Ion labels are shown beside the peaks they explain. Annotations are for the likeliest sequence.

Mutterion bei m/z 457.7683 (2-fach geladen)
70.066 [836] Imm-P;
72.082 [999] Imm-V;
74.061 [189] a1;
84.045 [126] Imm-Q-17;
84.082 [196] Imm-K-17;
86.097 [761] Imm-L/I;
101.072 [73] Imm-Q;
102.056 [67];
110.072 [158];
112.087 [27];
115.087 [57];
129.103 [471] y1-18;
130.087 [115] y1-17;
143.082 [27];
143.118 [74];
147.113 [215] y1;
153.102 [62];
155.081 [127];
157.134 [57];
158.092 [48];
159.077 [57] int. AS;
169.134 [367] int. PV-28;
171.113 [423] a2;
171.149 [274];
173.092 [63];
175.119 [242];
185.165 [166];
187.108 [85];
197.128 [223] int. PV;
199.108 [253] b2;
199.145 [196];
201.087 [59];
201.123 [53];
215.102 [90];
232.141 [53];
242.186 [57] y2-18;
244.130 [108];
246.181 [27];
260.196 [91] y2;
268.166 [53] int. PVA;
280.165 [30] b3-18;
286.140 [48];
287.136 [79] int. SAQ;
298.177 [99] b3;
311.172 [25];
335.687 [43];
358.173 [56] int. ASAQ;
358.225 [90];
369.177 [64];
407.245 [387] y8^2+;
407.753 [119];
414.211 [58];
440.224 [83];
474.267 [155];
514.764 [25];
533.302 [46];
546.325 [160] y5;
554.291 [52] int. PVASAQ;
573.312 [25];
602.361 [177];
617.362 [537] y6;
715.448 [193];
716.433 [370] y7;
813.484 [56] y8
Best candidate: TPVASAQIK
Probability: 99%
Formula: C40H71N11O13; Theoretical neutral mass: 913.5233 Da; Error: -1.3 ppm; Explained intensity: 69%; Protein: 3-phosphoshikimate 1-carboxyvinyltransferase (aroA, A1B474); Position in protein: 170-178; Organism: Paracoccus denitrificans; Precursor neutral mass: 913.522 Da; Order not fixed by the main ion series: S5-Q7

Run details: The sample was sourced from Paracoccus denitrificans PD1222. Conditions of this sample: strain: PD1222; material: cells; time: mid-exponential phase; extract: SDS lysate, tryptic peptides (SP3). Protease for the digest: trypsin. Note that the instrument was Q Exactive.